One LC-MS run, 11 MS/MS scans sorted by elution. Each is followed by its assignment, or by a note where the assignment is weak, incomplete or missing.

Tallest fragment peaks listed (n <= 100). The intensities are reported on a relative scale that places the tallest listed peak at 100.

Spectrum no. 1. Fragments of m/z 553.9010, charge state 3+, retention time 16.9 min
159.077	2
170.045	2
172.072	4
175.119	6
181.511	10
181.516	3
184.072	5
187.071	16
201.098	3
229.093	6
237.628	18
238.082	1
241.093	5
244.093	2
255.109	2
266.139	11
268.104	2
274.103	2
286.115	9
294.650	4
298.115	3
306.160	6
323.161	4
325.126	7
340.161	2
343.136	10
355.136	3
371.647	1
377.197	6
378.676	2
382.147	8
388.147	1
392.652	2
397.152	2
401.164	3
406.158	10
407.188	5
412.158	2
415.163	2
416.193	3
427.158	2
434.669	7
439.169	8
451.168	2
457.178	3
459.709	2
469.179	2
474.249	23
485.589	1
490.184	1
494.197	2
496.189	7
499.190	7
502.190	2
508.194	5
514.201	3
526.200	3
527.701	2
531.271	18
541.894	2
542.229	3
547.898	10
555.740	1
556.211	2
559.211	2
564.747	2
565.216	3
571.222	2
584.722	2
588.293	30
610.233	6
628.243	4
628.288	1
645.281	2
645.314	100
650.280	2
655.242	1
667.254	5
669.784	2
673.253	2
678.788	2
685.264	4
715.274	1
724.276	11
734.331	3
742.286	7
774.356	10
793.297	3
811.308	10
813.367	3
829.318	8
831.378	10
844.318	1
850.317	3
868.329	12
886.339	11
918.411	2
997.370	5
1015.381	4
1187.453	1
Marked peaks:
- 175.119: y1
- 255.109: y4++
- 355.136: y6-H2O++
- 392.652: y7++
- 499.190: y9-H2O++
- 508.194: y9++
- 527.701: y10-H2O++
- 547.898: p-H2O+++
- 571.222: y11-H2O++
- 588.293: b7
- 628.243: y12-NH3++
- 645.314: b8
- 997.370: y9-H2O
- 1015.381: y9
Best match: AASSALSGAC(+57.02)GM(+15.99)AC(+57.02)SSR
Est. probability: 0.70
Observed mass: 1658.681 Da

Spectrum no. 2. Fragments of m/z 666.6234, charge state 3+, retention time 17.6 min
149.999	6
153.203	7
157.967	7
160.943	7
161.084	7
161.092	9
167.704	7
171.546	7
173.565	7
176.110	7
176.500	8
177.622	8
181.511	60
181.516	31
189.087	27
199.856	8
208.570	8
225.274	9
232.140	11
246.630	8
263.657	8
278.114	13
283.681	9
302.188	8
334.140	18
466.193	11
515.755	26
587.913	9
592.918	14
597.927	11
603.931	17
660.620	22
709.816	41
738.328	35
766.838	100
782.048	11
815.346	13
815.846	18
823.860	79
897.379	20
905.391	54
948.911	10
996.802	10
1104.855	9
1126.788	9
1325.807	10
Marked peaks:
- 161.092: a2
- 189.087: b2
- 232.140: y2
- 278.114: int(YN)
- 334.140: b3-H2O
- 466.193: b4
- 515.755: y11++
- 603.931: y19+++
- 660.620: p-H2O+++
- 709.816: y15++
- 738.328: y16++
- 766.838: y17++
- 815.346: y18-NH3++
- 815.846: y18-NH3++ isotope
- 823.860: y18++
- 905.391: y19++
- 948.911: y20++
Best match: TSYNGGGTDDSRGGTGPGEGR
Est. probability: 0.90
Bond coverage: 8 of 20
Observed mass: 1996.848 Da
Order not shown by the fragments: G7-D10, S11-E19, G20-R21

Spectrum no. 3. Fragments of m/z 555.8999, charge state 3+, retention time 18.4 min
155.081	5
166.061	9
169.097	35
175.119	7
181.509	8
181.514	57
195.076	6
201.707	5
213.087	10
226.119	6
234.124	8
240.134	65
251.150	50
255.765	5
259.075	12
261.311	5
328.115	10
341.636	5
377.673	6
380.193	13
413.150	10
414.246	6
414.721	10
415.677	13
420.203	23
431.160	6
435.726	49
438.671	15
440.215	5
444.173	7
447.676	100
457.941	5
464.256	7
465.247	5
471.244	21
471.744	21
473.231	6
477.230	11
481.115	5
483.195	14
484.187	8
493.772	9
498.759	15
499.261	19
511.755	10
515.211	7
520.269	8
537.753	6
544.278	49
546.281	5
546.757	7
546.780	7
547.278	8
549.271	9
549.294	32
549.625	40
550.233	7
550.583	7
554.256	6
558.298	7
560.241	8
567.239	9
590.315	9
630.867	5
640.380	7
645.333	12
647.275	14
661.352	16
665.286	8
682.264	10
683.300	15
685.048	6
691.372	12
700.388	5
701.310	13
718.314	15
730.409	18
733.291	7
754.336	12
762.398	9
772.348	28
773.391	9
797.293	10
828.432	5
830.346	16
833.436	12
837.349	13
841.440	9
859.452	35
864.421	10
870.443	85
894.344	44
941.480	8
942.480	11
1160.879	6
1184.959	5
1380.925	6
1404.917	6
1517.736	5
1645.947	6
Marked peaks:
- 175.119: y1
- 240.134: b2-H2O
- 328.115: int(PDD)
- 341.636: y6++
- 377.673: b8-H2O++
- 415.677: y8-CH4SO++
- 420.203: y4
- 438.671: y8-H2O++
- 440.215: b4-H2O
- 447.676: y8++
- 483.195: y9++
- 550.233: b11++
- 554.256: b6-H2O
- 567.239: y5
- 682.264: y6
- 683.300: b7-H2O
- 701.310: b7
- 733.291: y7-CH4SO
- 754.336: b8-H2O
- 772.348: b8
- 797.293: y7
- 830.346: y8-CH4SO
- 894.344: y8
Best match: EKAEGGEAPDDM(+15.99)GGMR
Est. probability: 0.90
Bond coverage: 7 of 15
Observed mass: 1664.678 Da
Order not shown by the fragments: E1-E7, G13-M15

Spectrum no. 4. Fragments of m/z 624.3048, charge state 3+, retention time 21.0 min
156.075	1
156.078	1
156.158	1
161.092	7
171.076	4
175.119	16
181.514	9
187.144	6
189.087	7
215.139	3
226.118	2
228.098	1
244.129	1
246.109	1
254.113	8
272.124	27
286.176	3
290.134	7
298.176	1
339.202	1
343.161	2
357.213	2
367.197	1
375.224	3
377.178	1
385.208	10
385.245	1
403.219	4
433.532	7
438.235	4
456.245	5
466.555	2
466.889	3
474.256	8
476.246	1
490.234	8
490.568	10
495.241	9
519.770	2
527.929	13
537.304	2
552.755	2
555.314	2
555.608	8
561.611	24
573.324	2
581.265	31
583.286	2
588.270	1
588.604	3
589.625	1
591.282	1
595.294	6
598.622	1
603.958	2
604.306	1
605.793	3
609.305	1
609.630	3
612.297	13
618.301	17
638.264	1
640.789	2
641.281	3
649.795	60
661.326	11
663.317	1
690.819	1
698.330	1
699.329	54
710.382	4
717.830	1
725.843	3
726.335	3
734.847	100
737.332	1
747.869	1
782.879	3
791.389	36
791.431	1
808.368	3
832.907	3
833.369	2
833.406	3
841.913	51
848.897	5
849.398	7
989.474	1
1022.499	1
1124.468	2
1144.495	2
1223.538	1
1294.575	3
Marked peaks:
- 161.092: a2
- 171.076: b2-H2O
- 175.119: y1
- 187.144: int(TI-CO)
- 189.087: b2
- 215.139: int(TI)
- 272.124: b3-H2O
- 286.176: int(TIA)
- 290.134: b3
- 375.224: a4
- 377.178: y3
- 385.208: b4-H2O
- 385.245: int(TIAV)
- 403.219: b4
- 456.245: b5-H2O
- 474.256: b5
- 476.246: y4
- 495.241: y10++
- 519.770: b10++
- 527.929: y16+++
- 552.755: y11++
- 555.314: b6-H2O
- 561.611: y17+++
- 573.324: b6
- 581.265: y12++
- 595.294: y18+++
- 604.306: y6
- 605.793: b12++
- 618.301: p-H2O+++
- 640.789: y13-H2O++
- 641.281: y13-NH3++
- 649.795: y13++
- 661.326: y7
- 690.819: y14-NH3++
- 698.330: b15++
- 699.329: y14++
- 710.382: b7
- 725.843: y15-H2O++
- 726.335: y15-NH3++
- 734.847: y15++
- 747.869: b16++
- 791.389: b17++
- 832.907: y17-H2O++
- 833.369: y9
- 833.406: y17-NH3++
- 841.913: y17++
- 848.897: b18++
- 849.398: b18++ isotope
- 989.474: y10
- 1144.495: y12-NH3
Best match: STTIAVHGDRGDGGAVSDR
Est. probability: 0.99
Bond coverage: 16 of 18
Observed mass: 1869.893 Da
Order not shown by the fragments: G11-D12, G14-A15

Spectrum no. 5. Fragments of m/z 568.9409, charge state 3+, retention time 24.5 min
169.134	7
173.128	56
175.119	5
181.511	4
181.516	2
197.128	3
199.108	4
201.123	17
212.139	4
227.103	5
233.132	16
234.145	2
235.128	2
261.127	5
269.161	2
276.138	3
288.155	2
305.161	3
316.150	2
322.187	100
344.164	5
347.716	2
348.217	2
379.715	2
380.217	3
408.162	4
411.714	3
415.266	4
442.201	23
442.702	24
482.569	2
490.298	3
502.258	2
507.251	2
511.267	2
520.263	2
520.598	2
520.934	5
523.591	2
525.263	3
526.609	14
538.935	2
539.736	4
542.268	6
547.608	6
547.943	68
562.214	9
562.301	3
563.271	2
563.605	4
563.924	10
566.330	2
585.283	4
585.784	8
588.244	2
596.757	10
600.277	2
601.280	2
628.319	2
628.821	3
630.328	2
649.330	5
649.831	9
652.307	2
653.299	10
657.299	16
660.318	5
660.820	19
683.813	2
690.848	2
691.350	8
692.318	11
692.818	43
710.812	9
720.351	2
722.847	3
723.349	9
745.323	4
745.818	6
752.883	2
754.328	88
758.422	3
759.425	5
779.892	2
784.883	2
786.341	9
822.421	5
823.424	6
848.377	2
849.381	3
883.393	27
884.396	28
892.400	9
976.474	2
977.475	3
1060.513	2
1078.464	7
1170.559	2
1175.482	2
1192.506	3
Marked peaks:
- 175.119: y1
- 197.128: b2-CH4SO
- 233.132: a2
- 261.127: b2
- 305.161: y2-NH3
- 322.187: y2
- 344.164: b3-CH4SO
- 408.162: b3
- 411.714: b7++
- 415.266: int(KGTK)
- 442.201: y7++
- 442.702: y7++ isotope
- 547.608: p-CH4SO+++
- 562.214: int(PEGYD)
- 563.271: p-NH3+++
- 585.283: y10++
- 600.277: y4
- 630.328: b6-CH4SO
- 649.330: y11++
- 657.299: y5
- 690.848: y12-CH4SO++
- 692.318: b12++
- 722.847: y12++
- 758.422: b7-CH4SO
- 786.341: y6
- 822.421: b7
- 883.393: y7
- 884.396: y7 isotope
Best match: M(+15.99)LM(+15.99)KGTKPEGYDFR
Est. probability: 0.99
Bond coverage: 9 of 13
Observed mass: 1703.801 Da
Order not shown by the fragments: M1-L2, G5-K7, Y11-D12
Probably co-isolated: SLSDLNGEGDDDKQSK, 3+, precursor 569.93. Ions: b2 201.123, y2 234.145, b3 288.155, y4 490.298, y6 720.351, y8 892.400, y10 1078.464, y11 1192.506

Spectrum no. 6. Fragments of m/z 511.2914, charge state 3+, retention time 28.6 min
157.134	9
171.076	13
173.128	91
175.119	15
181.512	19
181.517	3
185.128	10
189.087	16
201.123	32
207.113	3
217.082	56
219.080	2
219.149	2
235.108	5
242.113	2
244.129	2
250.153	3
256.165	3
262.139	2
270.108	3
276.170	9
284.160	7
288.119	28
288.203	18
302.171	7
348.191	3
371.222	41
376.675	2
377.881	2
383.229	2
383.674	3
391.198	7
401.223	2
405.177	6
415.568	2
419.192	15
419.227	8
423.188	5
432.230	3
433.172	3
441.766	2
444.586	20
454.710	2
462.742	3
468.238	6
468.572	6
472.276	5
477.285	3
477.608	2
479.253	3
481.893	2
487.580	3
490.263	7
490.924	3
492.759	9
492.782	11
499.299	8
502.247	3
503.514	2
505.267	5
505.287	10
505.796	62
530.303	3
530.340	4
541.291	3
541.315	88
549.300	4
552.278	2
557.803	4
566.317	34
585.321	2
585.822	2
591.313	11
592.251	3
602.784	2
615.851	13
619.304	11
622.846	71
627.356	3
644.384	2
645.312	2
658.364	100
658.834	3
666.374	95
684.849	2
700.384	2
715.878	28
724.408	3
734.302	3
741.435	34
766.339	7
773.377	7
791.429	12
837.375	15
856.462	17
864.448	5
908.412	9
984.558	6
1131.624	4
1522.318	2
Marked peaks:
- 173.128: a2
- 175.119: y1
- 201.123: b2
- 284.160: b3-H2O
- 302.171: b3
- 348.191: int(TVF)
- 371.222: y6++
- 383.229: b4-H2O
- 391.198: int(FKD)
- 444.586: y11+++
- 477.608: y12+++
- 490.263: int(VFKD)
- 492.759: b9-H2O++
- 492.782: y8++
- 505.287: p-H2O+++
- 530.340: y4
- 557.803: y9-NH3++
- 566.317: y9++
- 615.851: y10++
- 627.356: y5-NH3
- 644.384: y5
- 666.374: y11++
- 724.408: y6-NH3
- 741.435: y6
- 791.429: b7
- 856.462: y7
- 984.558: y8
- 1131.624: y9
Best match: TVTVFKDPNNIKR
Est. probability: 0.99
Bond coverage: 10 of 12
Observed mass: 1530.852 Da
Order not shown by the fragments: N10-K12

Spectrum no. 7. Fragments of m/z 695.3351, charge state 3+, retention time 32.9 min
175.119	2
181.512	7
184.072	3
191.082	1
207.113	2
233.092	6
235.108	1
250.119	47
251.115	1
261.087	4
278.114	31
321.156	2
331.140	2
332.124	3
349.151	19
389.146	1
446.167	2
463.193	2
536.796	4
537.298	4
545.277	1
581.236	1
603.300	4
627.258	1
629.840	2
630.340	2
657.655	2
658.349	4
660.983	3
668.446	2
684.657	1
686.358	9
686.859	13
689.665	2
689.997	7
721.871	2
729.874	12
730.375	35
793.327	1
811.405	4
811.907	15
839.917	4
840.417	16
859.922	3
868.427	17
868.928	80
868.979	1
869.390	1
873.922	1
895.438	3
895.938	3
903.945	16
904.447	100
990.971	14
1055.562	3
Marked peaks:
- 175.119: y1
- 250.119: a2
- 261.087: b2-NH3
- 278.114: b2
- 321.156: a3
- 331.140: b3-H2O
- 332.124: b3-NH3
- 349.151: b3
- 389.146: b4-NH3
- 446.167: b5-NH3
- 463.193: b5
- 536.796: y10++
- 537.298: y10++ isotope
- 545.277: y5-NH3
- 686.358: y14++
- 686.859: y14++ isotope
- 689.665: p-NH3+++
- 729.874: y15++
- 811.405: y16++
- 839.917: y17++
- 859.922: y18-NH3++
- 868.427: y18++
- 895.438: y19-NH3++
- 895.938: y19-NH3++ isotope
- 903.945: y19++
- 1055.562: y10-NH3
Best match: NYAGGYSGGGQPSNLVSSGRR
Est. probability: 0.90
Bond coverage: 8 of 20
Observed mass: 2082.983 Da
Order not shown by the fragments: N1-Y2, G8-Q11, P12-R20

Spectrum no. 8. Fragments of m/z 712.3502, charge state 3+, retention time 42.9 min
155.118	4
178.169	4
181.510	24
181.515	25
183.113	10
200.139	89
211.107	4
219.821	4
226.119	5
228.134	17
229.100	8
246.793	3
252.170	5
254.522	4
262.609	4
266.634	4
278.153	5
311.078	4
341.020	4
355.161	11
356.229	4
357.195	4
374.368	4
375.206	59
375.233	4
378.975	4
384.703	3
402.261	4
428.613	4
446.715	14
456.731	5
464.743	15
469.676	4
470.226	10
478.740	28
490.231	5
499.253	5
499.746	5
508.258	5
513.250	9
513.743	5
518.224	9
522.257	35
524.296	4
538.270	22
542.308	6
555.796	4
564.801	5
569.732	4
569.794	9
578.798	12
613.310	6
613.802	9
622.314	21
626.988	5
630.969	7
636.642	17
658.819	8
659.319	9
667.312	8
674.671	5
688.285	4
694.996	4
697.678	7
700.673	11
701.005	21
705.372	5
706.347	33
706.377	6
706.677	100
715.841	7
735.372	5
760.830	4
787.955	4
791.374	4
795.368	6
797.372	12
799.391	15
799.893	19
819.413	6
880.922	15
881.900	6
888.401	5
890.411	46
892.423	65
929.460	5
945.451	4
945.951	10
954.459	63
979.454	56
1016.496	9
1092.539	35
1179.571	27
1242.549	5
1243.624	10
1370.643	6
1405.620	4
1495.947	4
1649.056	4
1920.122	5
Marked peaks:
- 200.139: a2
- 211.107: b2-NH3
- 226.119: int(PQ)
- 228.134: b2
- 229.100: int(PM)
- 278.153: y2
- 355.161: int(PQE)
- 356.229: b3
- 357.195: y3-H2O
- 375.206: y3
- 446.715: y7++
- 470.226: b7-NH3++
- 478.740: b7++
- 490.231: y8++
- 513.250: b8-H2O++
- 513.743: b8-NH3++
- 518.224: int(PQEY)
- 522.257: b8++
- 524.296: b4-H2O
- 538.270: y4
- 542.308: b4
- 569.794: b9-H2O++
- 578.798: b9++
- 613.310: b10-H2O++
- 613.802: b10-NH3++
- 622.314: b10++
- 636.642: y15+++
- 658.819: y11++
- 659.319: y11++ isotope
- 667.312: y5
- 705.372: b5
- 706.347: p-H2O+++
- 706.677: p-NH3+++
- 715.841: y12++
- 795.368: y6
- 797.372: y13++
- 799.391: b13++
- 799.893: b13++ isotope
- 819.413: b6
- 880.922: b14++
- 881.900: y14-NH3++
- 890.411: y14++
- 892.423: y7
- 945.451: y15-H2O++
- 945.951: y15-NH3++
- 954.459: y15++
- 979.454: y8
- 1092.539: y9
- 1179.571: y10
- 1243.624: b10
Best match: NIKWYNHSLSPQEYPMK
Est. probability: 0.99
Bond coverage: 14 of 16
Observed mass: 2134.029 Da
Order not shown by the fragments: N1-I2, M16-K17

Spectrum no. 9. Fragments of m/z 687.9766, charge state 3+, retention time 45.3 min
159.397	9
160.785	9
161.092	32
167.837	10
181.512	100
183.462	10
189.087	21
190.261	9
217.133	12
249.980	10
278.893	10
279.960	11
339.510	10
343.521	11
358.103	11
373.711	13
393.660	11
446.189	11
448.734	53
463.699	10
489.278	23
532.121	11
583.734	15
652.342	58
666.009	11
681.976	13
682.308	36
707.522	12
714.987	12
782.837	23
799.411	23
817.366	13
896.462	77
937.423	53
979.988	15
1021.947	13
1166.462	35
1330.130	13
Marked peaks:
- 161.092: a2
- 189.087: b2
- 446.189: int(KDSD)
- 448.734: y7++
- 489.278: y4
- 583.734: b11++
- 652.342: y5
- 681.976: p-H2O+++
- 682.308: p-NH3+++
- 799.411: y6
- 896.462: y7
- 937.423: y16++
- 1166.462: b11
Best match: TSGDSC(+57.02)LKDSDPFYQVSR
Est. probability: 0.90
Bond coverage: 5 of 17
Observed mass: 2060.908 Da
Order not shown by the fragments: T1-S2, G3-D11, Q15-R18

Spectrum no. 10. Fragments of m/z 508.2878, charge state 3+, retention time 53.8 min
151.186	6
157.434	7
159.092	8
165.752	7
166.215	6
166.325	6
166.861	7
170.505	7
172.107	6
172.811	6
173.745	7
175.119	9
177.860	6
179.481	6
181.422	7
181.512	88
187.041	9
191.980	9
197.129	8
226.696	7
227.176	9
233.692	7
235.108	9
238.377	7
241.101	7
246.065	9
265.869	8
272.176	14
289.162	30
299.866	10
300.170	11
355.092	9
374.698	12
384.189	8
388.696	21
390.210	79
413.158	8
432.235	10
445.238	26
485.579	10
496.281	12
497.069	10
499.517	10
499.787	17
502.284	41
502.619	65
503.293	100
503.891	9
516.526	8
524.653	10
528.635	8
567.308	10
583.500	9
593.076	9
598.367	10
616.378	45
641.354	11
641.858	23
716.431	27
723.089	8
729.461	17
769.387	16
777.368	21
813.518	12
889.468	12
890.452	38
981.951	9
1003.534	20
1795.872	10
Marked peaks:
- 159.092: Imm-W
- 175.119: y1
- 227.176: int(IL)
- 272.176: int(WI-CO)
- 289.162: y3
- 300.170: int(WI)
- 388.696: b7-H2O++
- 390.210: y4
- 445.238: b8-H2O++
- 502.284: p-H2O+++
- 502.619: p-H2O+++ isotope
- 503.293: y5
- 598.367: y6-H2O
- 616.378: y6
- 641.354: y12++
- 729.461: y7
- 777.368: b7-NH3
- 889.468: b8-H2O
- 890.452: b8-NH3
- 1003.534: b9-NH3
Best match: QIATHGWILLTGGR
Est. probability: 0.99
Bond coverage: 7 of 13
Observed mass: 1521.842 Da
Order not shown by the fragments: Q1-I2, A3-W7

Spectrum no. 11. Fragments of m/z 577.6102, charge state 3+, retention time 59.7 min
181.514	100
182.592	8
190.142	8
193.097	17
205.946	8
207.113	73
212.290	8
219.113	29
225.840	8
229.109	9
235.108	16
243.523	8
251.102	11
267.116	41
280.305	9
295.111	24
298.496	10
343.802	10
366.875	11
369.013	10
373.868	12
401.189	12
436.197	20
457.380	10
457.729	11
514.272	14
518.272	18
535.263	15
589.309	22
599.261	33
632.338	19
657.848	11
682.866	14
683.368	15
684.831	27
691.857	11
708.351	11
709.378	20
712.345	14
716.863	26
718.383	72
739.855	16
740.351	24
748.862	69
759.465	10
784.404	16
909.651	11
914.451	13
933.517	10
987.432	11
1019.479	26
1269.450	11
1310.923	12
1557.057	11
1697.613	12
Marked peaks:
- 207.113: a2
- 235.108: b2
- 436.197: y3
- 535.263: y4-CH4SO
- 599.261: y4
- 684.831: y10++
- 712.345: y5
- 716.863: y11-CH4SO++
- 739.855: y11-H2O++
- 740.351: y11-NH3++
- 748.862: y11++
- 1019.479: b8
Best match: SFQERLEEIYNM(+15.99)R
Est. probability: 0.90
Bond coverage: 5 of 12
Observed mass: 1729.809 Da
Order not shown by the fragments: S1-F2, E4-E8, N11-R13

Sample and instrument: Organism: Chlamydomonas reinhardtii. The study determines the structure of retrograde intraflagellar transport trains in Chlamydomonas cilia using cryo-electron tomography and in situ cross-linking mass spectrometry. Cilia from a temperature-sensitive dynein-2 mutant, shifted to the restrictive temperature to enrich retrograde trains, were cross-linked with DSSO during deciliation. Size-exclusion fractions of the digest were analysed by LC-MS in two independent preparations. Experimental condition: strain: CC-4422 (dhc1b-3, mt+); genotype: dhc1b-3 temperature-sensitive dynein-2 heavy chain mutant; material: cilia; treatment: 34 °C for 10 hours, in situ DSSO cross-linking; medium: Tris-acetate-phosphate (TAP); extract: DSSO cross-linked peptides, size exclusion chromatography fraction; fraction: SEC B12. Proteins were cut into peptides with trypsin. Spectra were acquired on Orbitrap Eclipse.